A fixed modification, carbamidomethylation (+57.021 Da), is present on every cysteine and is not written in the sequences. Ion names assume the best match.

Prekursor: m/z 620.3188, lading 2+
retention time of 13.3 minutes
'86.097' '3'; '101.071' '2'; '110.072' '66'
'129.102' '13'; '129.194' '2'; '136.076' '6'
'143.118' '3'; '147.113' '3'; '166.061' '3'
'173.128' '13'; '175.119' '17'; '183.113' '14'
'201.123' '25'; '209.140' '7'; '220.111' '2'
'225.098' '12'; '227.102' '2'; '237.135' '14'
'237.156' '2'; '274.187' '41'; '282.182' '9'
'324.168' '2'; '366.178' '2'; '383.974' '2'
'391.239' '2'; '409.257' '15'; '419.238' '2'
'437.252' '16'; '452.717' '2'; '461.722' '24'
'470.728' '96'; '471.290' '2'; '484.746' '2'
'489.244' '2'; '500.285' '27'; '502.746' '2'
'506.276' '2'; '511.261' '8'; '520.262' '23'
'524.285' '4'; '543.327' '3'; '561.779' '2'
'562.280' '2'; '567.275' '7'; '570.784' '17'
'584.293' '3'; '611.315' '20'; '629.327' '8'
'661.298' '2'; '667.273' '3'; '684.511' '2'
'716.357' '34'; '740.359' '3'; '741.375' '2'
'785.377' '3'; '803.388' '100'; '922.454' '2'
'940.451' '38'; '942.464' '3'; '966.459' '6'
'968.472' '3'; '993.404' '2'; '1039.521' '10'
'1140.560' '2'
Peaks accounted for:
mz,ion
110.072,imm H
173.128,a2+
175.119,y1+
183.113,b2-H2O+
201.123,b2+
209.140,internal-VH-CO
225.098,internal-HS
227.102,internal-EP
237.135,internal-VH
274.187,y2+
282.182,b3-H2O+
324.168,internal-VHS
409.257,a4+
419.238,b4-H2O+
437.252,b4+
461.722,y8-H2O++
470.728,y8++
500.285,y4+
506.276,b5-H2O+
511.261,y9-H2O++
520.262,y9++
524.285,b5+
561.779,y10-H2O++
562.280,y10-NH3++
570.784,y10++
611.315,b6+
629.327,y5+
716.357,y6+
740.359,b7+
785.377,y7-H2O+
803.388,y7+
940.451,y8+
966.459,b9+
1039.521,y9+
1140.560,y10+
Hits:
1) VTVHSSEPEVR (confidence 99%)
Modified residues: none
Mass error: -2.0 ppm
Explained intensity: 89%
Bond coverage: 9 of 10
Taxon: Homo sapiens
Stretches of unproven order: P8-E9

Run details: The sample derives from Homo sapiens. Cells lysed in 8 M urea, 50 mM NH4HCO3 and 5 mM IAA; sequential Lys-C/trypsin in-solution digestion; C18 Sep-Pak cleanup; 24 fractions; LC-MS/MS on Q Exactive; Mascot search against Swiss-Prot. Experimental condition: run type: fraction series; strain: Hep3B; material: cells; health: hepatocellular carcinoma; method: Q Exactive, data-dependent LC-MS/MS; fraction: fraction 17. The method of fragmentation was HCD.